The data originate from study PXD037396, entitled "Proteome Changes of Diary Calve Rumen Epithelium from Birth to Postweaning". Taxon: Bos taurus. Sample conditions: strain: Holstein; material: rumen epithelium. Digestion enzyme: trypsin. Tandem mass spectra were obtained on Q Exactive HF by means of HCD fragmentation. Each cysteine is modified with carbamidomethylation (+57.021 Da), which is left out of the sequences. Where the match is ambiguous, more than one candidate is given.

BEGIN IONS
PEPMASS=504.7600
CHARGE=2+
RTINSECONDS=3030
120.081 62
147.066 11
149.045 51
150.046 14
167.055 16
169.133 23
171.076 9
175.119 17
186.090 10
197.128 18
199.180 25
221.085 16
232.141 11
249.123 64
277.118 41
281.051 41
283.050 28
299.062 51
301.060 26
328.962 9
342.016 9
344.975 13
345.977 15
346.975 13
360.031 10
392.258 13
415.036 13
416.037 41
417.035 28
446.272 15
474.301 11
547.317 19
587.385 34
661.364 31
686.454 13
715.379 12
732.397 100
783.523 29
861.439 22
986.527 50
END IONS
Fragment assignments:
732.397 → y7
249.123 → a2
120.081 → F immonium
277.118 → b2
661.364 → y6
861.439 → y8
547.317 → y5
175.119 → y1
446.272 → y4
715.379 → y7-NH3
232.141 → y2
Rank 1: FEANTTIGR [secure, 99%]
PTMs: none
Precursor mass error: +1.8 ppm
Cleavages seen: 7 of 8
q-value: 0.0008
Protein: Peroxiredoxin-6 (PRDX6, O77834)
Protein's organism: Bos taurus